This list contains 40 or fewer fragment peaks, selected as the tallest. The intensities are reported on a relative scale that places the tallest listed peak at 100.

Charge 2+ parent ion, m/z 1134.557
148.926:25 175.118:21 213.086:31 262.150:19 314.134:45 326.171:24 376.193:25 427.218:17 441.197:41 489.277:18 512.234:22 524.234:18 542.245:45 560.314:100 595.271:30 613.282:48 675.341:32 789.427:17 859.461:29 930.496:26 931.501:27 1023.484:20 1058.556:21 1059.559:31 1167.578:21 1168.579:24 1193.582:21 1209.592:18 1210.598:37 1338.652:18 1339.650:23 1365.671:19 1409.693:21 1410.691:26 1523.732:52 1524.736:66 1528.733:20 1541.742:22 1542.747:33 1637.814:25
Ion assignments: y1 175.12, y2 262.15, y3 376.19, y4 489.28, y5 560.31, y6 675.34, y14 1542.75, b3 314.13, b4 427.22, b5 542.25, b6 613.28, y12-H2O 1339.65, y13-H2O 1410.69, y14-H2O 1524.74, y15-H2O 1637.81, b5-H2O 524.23, b6-H2O 595.27, internal PD 213.09, internal PDL 326.17, internal PDLD 441.20, internal PDLDA 512.23
Sequence: TPDLDAINAQHQAAFDALNSR, probability 0.75
Precursor neutral mass: 2267.099 Da

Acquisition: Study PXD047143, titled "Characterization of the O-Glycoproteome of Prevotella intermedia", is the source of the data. The analysed material came from Prevotella intermedia ATCC 25611 = DSM 20706. Experimental condition: strain: ATCC 25611. The protein sample was treated with trypsin for digestion. The spectra were recorded on Orbitrap Fusion Lumos.